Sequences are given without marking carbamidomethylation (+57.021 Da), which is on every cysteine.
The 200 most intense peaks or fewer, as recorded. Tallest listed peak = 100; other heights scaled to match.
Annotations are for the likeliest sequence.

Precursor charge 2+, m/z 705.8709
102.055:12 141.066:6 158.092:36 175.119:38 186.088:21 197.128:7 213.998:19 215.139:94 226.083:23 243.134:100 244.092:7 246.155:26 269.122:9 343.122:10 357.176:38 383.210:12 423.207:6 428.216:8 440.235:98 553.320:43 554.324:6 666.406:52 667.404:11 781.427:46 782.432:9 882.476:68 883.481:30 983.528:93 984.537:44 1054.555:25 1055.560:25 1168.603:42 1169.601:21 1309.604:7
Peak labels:
- 175.12: y1+ +R
- 246.16: y2+ +A
- 383.21: y3+ +H
- 440.24: y4+ +G
- 553.32: y5+ +L
- 666.41: y6+ +L
- 781.43: y7+ +D
- 882.48: y8+ +T
- 983.53: y9+ +T
- 1054.56: y10+ +A
- 1168.60: y11+ +N
- 243.13: b2+ +LE
- 357.18: b3+ +N
- 428.22: b4+ +A
- 158.09: y1-NH3+
- 423.21: y4-NH3+
- 215.14: a2+
- 186.09: internal NA
- 226.08: internal EN-H2O
- 244.09: internal EN
- 102.06: imm E
- 554.32: y5+ isotope
- 667.40: y6+ isotope
- 782.43: y7+ isotope
- 883.48: y8+ isotope
- 984.54: y9+ isotope
- 1055.56: y10+ isotope
- 1169.60: y11+ isotope
Top hit: LENATTDLLGHAR, probability 99%
Modifications: none
Chemical formula: C59H99N19O21
Calculated mass: 1409.7263 Da
Error: +0.7 ppm
Observed mass: 1409.727 Da
Stretches of unproven order: L1-E2

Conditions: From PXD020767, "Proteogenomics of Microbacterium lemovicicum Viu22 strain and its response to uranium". The sample comes from Microbacterium sp. LEw-1055. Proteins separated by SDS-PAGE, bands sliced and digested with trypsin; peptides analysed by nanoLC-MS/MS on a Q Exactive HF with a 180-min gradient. The sample: strain: Viu22. Enzymatic digestion was performed using trypsin. Measurements were performed with Q Exactive HF as the instrument.